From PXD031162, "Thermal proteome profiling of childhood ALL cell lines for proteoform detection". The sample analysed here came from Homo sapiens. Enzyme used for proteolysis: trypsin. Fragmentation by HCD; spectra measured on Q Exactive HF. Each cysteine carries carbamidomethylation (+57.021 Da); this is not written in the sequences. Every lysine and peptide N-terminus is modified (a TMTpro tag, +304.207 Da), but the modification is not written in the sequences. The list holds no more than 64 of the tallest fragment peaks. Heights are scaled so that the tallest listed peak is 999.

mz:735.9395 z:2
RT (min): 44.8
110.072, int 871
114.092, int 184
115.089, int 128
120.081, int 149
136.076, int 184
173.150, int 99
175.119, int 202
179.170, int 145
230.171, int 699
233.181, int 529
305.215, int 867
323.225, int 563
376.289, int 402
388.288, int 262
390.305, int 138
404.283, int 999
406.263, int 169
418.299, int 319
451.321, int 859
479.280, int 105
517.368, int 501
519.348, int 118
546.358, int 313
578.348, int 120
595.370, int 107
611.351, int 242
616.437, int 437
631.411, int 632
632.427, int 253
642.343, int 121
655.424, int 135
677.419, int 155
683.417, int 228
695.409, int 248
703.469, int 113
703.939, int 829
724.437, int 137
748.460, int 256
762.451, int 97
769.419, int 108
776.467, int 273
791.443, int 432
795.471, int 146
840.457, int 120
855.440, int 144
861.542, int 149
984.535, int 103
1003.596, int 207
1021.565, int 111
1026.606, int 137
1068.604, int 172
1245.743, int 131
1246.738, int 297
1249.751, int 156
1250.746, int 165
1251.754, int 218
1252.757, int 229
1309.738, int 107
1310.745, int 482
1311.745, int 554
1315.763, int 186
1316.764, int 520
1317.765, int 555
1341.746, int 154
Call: VLVCPM[+15.9949]K (99%)
Bonds covered: 5 of 6
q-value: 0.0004
Protein match: Retinoblastoma-binding protein 5 (RBBP5, Q15291)
Observed mass: 1469.864 Da
Peak identities: 404.283 b1 | 305.215 tag ion | 451.321 y1 | 703.939 p-CH4SO(2+) | 631.411 y3-CH4SO | 517.368 b2 | 616.437 b3 | 791.443 y4-CH4SO | 376.289 a1 | 776.467 b4 | 695.409 y3 | 1003.596 y6-CH4SO | 855.440 y4